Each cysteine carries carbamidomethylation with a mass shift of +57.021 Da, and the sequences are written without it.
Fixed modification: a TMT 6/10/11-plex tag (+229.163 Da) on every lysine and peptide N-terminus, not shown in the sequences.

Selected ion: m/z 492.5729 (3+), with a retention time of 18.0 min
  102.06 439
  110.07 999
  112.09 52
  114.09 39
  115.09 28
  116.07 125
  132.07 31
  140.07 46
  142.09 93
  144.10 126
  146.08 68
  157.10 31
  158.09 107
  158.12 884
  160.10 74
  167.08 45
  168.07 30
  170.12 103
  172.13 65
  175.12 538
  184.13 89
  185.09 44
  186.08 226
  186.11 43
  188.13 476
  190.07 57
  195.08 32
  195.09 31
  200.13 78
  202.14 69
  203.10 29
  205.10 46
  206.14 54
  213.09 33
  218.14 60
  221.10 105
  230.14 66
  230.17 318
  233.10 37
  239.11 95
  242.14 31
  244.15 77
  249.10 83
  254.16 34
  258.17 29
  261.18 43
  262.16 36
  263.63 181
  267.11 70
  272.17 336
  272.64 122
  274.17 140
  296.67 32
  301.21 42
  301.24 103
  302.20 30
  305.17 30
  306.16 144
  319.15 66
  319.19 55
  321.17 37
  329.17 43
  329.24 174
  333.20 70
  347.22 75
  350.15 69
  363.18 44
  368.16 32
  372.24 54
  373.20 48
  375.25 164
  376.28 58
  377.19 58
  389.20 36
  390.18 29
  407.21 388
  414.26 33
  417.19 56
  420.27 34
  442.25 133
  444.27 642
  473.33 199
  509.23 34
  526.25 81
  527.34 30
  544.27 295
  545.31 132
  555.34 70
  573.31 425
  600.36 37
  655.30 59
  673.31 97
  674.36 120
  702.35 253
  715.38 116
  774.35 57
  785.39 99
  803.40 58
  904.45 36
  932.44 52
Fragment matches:
- y1 +R, 175.12
- y2 +M, 306.16
- y3 +T, 407.21
- y4 +H, 544.27
- y4^2, 272.64
- y5 +E, 673.31
- y6 +T, 774.35
- b1 +V, 329.24
- b2 +D, 444.27
- b3 +E, 573.31
- b4 +E, 702.35
- b5 +T, 803.40
- b6 +E, 932.44
- y1-17, 158.09
- y3-18, 389.20
- y3-17, 390.18
- y4-18, 526.25
- y4-18^2, 263.63
- y5-18, 655.30
- b5-18, 785.39
- a1, 301.24
- a3, 545.31
- a4, 674.36
- a6, 904.45
- TM-28 internal, 205.10
- HT-18 internal, 221.10
- TM internal, 233.10
- HT internal, 239.11
- EH-18 internal, 249.10
- EH internal, 267.11
- TEH-18 internal, 350.15
- TEH internal, 368.16
- imm(E), 102.06
- imm(H), 110.07
- imm(R-17), 112.09
- whole tag, 230.17
Call: VDEETEHTMR (0.99)
Mass error: +3.0 ppm
Share of listed intensity explained: 54%
Bonds covered: 9 of 9
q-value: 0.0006
Protein match: Collagen alpha-1(XII) chain (Col12a1, Q60847)
Taxon: Mus musculus

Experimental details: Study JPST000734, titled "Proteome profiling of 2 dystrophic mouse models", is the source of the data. Biological source: Mus musculus. The sample: strain: C57BL/6 background; material: tibialis anterior muscle; health: mixed: healthy and Duchenne muscular dystrophy models; time: 80 weeks of age; multiplexed genotypes: wild type, mdx, mdx52 (3 mice each); fraction: IEF fraction 40. The protease here was trypsin. Instrument and fragmentation method: Q Exactive, HCD.